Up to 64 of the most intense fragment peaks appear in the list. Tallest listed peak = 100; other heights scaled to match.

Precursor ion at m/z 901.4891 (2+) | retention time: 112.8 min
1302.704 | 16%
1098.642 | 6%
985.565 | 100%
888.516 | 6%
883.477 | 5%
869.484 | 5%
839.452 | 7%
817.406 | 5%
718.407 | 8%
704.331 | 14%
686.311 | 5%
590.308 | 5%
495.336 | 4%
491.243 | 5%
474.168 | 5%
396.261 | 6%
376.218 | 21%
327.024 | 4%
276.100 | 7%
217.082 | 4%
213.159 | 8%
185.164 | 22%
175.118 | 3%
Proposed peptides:
1. VITDAGM[Oxidation]IPGIKVDTGAK (confidence 99%)
Modified residues: oxidation on M7 | Molecular formula: C78H136N20O26S | Precursor mass error: -1.0 ppm | Intensity explained: 90% | Cleavages seen: 9 of 17 | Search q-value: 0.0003 | Neutral mass: 1800.964 Da | Order taken from the database: V1-I2, T3-A5, G6-M7, G10-I11, T15-K18
Assignments: y4 376.218, y5 491.243, y6 590.308, y7 718.407, y9 888.516, y10 985.565, y11 1098.642, y13 1302.704, b2 213.159, b7 704.331, b8 817.406, b7-H2O 686.311, a2 185.164, prec-CH4SO 2+ 869.484, internal TD 217.082, internal AGM[Oxidation] 276.100, internal PGIK 396.261

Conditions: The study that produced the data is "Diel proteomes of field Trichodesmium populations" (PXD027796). Conditions of this sample: organism: Trichodesmium; material: colonies of mixed morphology; setting: open ocean surface, subtropical Atlantic; extract: SDS protein extract, tryptic digest. Digestion of the proteins employed trypsin. MS/MS acquired on Q Exactive HF.